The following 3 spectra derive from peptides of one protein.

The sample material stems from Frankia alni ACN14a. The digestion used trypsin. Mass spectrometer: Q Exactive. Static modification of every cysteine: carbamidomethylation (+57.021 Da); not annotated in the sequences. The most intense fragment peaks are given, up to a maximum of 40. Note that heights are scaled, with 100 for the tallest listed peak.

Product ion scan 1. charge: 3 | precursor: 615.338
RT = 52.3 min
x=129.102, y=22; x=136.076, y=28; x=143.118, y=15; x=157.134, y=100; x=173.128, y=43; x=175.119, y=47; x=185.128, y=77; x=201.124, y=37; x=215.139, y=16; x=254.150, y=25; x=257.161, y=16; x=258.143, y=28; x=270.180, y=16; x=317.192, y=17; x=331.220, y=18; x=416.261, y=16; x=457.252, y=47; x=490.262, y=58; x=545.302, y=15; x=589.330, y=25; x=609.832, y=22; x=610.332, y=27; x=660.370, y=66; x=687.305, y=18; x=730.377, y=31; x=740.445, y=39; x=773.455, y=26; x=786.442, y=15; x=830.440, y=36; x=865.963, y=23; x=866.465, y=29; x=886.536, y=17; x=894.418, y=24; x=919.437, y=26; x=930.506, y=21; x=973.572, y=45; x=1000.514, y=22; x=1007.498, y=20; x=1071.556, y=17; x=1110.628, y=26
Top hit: IASISDFHSLIAVSQQK, secure, 99%
Peak identities: 129.10: y1-H2O | 157.13: a2 | 173.13: internal SI-CO | 185.13: b2 | 201.12: internal SI | 254.15: b3-H2O | 257.16: y2-H2O | 258.14: y2-NH3 | 490.26: y4 | 589.33: y5 | 660.37: y6 | 730.38: y13^2 | 773.46: y7 | 830.44: y15^2 | 865.96: y16^2 | 866.47: y16^2 isotope | 886.54: y8 | 973.57: y9 | 1071.56: b10 | 1110.63: y10

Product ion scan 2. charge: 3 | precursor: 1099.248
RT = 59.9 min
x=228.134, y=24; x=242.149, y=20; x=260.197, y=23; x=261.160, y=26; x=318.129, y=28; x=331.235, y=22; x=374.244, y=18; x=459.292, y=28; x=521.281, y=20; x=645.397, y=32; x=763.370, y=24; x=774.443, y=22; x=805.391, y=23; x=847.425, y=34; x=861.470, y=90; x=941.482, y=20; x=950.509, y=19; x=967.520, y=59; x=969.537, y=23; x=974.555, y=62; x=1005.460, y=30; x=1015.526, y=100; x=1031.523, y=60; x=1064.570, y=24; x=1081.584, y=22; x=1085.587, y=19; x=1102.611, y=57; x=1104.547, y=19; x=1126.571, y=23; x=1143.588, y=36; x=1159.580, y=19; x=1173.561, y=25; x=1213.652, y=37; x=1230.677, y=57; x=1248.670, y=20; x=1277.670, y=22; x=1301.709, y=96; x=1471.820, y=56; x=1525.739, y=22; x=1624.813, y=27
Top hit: LFLM(+15.99)PGHVGLAEDEVSLGIAQQLSESVQALK, secure, 99%
Peak identities: 228.13: internal VQ | 242.15: internal QL | 260.20: y2 | 261.16: b2 | 331.24: y3 | 374.24: b3 | 459.29: y4 | 521.28: b4 | 645.40: y6 | 763.37: b14^2 | 774.44: y7 | 847.43: b16-H2O^2 | 861.47: y8 | 941.48: b18^2 | 950.51: y18^2 | 974.56: y9 | 1081.58: b10 | 1085.59: y10-NH3 | 1102.61: y10 | 1213.65: y11-NH3 | 1230.68: y11 | 1301.71: y12 | 1471.82: y14 | 1525.74: b14 | 1624.81: b15

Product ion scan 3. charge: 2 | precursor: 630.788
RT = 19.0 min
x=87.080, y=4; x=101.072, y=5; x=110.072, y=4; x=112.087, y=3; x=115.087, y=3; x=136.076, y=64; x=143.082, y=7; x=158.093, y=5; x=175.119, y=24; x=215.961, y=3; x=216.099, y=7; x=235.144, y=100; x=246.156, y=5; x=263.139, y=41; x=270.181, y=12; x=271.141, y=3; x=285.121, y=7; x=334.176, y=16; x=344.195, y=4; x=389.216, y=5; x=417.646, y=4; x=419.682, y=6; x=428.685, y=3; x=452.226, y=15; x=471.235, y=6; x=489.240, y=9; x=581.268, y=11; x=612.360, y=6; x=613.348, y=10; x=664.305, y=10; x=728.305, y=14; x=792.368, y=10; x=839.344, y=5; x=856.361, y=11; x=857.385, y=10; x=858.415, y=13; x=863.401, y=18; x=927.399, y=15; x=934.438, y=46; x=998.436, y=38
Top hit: YVAAQM(+15.99)EGGYR, secure, 99%
Peak identities: 101.07: imm. Q | 112.09: imm. R-NH3 | 115.09: internal AA-CO | 136.08: imm. Y | 143.08: internal AA | 158.09: y1-NH3 | 175.12: y1 | 235.14: a2 | 263.14: b2 | 271.14: internal AAQ | 334.18: b3 | 419.68: y7-H2O^2 | 428.69: y7^2 | 452.23: y4 | 581.27: y5 | 664.31: y6-CH4SO | 728.31: y6 | 792.37: y7-CH4SO | 839.34: y7-NH3 | 856.36: y7 | 863.40: y8-CH4SO | 927.40: y8 | 934.44: y9-CH4SO | 998.44: y9

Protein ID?
Regulatory protein cII (Partial) (FRAAL5440, Q0REN5).

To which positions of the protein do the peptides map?
LFLMPGHVGLAEDEVSLGIAQQLSESVQALK (12-42), YVAAQMEGGYR (187-197), IASISDFHSLIAVSQQK (198-214).

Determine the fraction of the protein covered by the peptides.
That is 59 of 260 residues, so 23%.